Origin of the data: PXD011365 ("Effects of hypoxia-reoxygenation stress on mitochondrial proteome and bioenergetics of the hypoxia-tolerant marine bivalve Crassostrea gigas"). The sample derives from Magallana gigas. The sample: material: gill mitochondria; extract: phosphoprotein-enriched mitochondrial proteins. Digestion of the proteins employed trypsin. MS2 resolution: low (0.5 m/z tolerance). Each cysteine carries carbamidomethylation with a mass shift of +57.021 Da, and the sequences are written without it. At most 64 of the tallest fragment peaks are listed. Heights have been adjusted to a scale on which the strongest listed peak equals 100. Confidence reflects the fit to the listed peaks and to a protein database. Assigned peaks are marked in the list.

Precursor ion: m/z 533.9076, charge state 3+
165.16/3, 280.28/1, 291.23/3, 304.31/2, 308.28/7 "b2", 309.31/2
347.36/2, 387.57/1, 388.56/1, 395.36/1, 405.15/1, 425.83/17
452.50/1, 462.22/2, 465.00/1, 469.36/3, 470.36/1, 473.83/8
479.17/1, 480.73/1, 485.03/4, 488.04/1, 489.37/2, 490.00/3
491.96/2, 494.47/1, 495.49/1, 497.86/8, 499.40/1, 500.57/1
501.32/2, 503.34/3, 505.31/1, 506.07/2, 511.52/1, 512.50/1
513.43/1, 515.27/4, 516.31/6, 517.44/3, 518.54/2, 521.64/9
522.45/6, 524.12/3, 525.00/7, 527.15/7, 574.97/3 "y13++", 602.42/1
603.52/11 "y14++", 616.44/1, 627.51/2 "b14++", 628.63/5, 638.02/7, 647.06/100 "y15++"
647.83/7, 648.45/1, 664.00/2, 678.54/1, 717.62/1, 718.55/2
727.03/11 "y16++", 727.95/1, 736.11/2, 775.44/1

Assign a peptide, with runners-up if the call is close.
FCSGSSAGAGGAKDAEK
Confidence: very strong

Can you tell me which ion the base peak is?
m/z 647.06 corresponds to y15++, i.e. the last 15 residues (SGSSAGAGGAKDAEK), charge 2+.

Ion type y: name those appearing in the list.
y13, y14, y15 and y16.

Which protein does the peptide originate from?
Neural cell adhesion molecule 1 (A0A8W8L2H7), residues 797 to 813 (not unique: other genes encoding it, 2).